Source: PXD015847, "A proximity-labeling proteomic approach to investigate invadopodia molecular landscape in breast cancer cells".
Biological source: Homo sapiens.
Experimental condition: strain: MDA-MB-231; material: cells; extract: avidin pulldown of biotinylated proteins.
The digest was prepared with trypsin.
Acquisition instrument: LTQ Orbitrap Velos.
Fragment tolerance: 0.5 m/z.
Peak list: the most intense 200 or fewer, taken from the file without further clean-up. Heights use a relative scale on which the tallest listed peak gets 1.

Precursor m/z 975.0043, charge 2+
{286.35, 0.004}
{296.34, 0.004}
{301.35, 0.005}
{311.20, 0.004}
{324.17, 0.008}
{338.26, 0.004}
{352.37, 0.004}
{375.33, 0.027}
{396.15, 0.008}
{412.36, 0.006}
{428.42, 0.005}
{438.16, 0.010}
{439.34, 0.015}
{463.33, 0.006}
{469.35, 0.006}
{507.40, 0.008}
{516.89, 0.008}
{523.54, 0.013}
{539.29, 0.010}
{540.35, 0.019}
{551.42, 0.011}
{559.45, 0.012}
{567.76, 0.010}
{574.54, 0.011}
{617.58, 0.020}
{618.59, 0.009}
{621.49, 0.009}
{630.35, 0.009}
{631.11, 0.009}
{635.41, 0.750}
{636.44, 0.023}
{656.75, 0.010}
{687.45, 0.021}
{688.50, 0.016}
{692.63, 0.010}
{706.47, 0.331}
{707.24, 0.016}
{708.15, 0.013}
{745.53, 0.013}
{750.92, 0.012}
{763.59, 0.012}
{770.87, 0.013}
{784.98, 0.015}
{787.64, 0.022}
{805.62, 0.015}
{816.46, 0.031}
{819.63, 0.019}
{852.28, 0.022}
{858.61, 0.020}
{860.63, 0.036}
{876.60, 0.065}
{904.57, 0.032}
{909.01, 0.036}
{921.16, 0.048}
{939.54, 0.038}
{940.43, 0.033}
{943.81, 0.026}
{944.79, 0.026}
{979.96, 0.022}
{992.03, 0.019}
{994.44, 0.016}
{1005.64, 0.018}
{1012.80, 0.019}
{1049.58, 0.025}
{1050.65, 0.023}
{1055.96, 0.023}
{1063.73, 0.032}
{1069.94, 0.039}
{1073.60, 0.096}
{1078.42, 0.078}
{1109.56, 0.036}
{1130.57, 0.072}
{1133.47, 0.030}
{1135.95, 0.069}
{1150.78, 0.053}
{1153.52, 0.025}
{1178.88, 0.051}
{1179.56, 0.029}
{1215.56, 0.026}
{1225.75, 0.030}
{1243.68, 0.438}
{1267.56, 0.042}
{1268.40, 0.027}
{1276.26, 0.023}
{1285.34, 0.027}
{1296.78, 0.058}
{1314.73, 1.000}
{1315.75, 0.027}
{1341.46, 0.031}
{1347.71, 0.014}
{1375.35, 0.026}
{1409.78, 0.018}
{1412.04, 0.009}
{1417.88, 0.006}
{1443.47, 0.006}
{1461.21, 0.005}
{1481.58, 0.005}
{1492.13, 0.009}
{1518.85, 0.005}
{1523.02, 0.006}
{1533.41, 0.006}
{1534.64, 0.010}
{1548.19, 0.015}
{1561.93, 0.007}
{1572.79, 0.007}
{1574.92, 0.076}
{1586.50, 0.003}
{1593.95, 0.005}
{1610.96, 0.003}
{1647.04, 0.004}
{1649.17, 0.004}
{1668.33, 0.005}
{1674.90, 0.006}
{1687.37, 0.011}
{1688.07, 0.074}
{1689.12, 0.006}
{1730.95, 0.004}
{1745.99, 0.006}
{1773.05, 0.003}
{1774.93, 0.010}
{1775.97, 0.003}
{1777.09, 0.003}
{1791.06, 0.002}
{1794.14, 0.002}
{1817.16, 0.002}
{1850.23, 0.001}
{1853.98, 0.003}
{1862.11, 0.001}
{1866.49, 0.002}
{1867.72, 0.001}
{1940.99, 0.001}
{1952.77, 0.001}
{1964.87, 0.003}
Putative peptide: [Acetyl]-AALELFEQEGLAPYLSR
Posterior probability: 0.90
Formula: C89H137N21O28; Mass error: -0.1 ppm; Backbone bonds with an ion: 8 of 16; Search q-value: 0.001; Protein's organism: Escherichia coli
Annotated peaks: y3 at 375.33, y5 at 635.41, y6 at 706.47, y8 at 876.60, b6 at 687.45, b7 at 816.46, b9 at 1073.60, b10 at 1130.57, b11 at 1243.68, b12 at 1314.73, b14 at 1574.92, b15 at 1688.07, y8-H2O at 858.61, b11-H2O at 1225.75, b12-H2O at 1296.78, y5 iso1 at 636.44, b12 iso1 at 1315.75, b15 iso1 at 1689.12